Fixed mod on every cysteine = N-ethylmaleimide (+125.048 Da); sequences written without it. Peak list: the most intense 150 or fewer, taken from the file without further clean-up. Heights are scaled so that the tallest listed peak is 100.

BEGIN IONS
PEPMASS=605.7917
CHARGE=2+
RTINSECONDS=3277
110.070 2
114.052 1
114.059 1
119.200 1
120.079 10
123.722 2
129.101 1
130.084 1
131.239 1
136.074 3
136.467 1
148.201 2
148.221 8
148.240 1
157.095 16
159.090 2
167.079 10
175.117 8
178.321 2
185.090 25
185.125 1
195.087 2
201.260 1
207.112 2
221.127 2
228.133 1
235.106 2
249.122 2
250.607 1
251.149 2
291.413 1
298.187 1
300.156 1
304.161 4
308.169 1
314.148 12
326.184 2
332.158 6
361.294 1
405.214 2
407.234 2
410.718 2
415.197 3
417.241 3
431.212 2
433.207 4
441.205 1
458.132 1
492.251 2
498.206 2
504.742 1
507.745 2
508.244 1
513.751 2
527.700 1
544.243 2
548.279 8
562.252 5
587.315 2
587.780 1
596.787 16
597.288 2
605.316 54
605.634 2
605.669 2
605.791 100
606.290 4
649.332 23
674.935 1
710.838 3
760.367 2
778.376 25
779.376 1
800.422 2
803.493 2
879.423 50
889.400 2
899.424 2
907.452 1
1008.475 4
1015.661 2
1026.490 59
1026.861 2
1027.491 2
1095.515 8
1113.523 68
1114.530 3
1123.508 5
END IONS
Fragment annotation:
120.079: immonium F
157.095: a2
167.079: b2-H2O
175.117: y1
185.090: b2
207.112: int SF-CO
221.127: int FT-CO
235.106: int SF
249.122: int FT
304.161: y2
314.148: b3-H2O
332.158: b3
405.214: a4
415.197: b4-H2O
417.241: y3
431.212: y7-H2O++
433.207: b4
504.742: y8-H2O++
513.751: y8++
544.243: b5-H2O
548.279: y4
562.252: b5
596.787: precursor-H2O++
597.288: precursor-H2O++ iso1
605.791: precursor++
606.290: precursor++ iso1
649.332: y5
760.367: y6-H2O
778.376: y6
779.376: y6 iso1
879.423: y7
889.400: b8-H2O
1008.475: y8-H2O
1026.490: y8
1027.491: y8 iso1
1095.515: y9-H2O
1113.523: y9
1114.530: y9 iso1
Sequence: PSFTETMLER, probability 0.99
Elemental formula: C52H83N13O18S | Share of listed intensity explained: 78% | Bonds covered: 9 of 9 | Observed mass: 1209.569 Da

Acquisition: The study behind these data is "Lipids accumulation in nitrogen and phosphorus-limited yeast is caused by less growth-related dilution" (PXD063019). Species listed for the study: Yarrowia lipolytica and Rhodotorula toruloides. Conditions of this sample: strain: IFO0880; material: cells; method: label-free data-dependent acquisition, Orbitrap Fusion Lumos. Protease: trypsin. Ions fragmented via HCD.